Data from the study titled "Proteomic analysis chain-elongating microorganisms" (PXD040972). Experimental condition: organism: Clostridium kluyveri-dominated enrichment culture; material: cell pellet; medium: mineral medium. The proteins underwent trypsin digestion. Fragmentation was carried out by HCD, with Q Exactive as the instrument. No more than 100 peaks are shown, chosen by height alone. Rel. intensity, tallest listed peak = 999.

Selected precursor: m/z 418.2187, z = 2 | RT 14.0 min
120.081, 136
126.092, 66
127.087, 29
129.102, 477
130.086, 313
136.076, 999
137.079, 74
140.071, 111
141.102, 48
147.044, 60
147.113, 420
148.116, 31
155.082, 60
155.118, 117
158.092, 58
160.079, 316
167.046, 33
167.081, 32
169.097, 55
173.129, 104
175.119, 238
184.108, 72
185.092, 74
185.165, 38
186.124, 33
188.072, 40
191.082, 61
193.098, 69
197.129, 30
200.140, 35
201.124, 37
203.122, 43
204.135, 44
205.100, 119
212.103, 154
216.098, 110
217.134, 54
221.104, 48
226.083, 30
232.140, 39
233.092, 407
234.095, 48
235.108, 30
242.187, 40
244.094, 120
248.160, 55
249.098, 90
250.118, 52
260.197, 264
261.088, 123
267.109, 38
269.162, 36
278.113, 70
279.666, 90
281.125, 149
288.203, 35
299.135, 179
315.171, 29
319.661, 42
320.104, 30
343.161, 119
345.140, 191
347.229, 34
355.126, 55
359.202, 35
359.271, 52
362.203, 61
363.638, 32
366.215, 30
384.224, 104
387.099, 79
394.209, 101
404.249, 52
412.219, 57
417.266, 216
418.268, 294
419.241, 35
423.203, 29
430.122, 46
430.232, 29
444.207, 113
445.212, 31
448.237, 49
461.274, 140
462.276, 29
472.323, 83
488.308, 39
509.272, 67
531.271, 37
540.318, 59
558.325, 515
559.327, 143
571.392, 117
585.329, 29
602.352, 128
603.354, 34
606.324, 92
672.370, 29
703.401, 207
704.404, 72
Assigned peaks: y1 +K at 147.113, y2 +I at 260.197, y3 +S at 347.229, y4 +G at 404.249, y5 +G at 461.274, y6 +P at 558.325, y6(2+) at 279.666, y7 +N at 672.370, b2 +YN at 278.113, y1-H2O at 129.102, y1-NH3 at 130.086, y2-H2O at 242.187, y6-H2O at 540.318, b2-NH3 at 261.088, a2 at 250.118, int. PGG at 212.103, int. PGGS at 299.135, int. PGGSI at 412.219, Y immonium at 136.076, Y immonium iso1 at 137.079, y1 iso1 at 148.116, y5 iso1 at 462.276, y6 iso1 at 559.327
Top hit: YNPGGSIK
Match confidence: 99%
Monoisotopic mass: 834.4236 Da; Precursor mass error: -0.9 ppm; Explained intensity: 41%; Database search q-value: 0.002; Observed mass: 834.423 Da; Order not shown by the fragments: none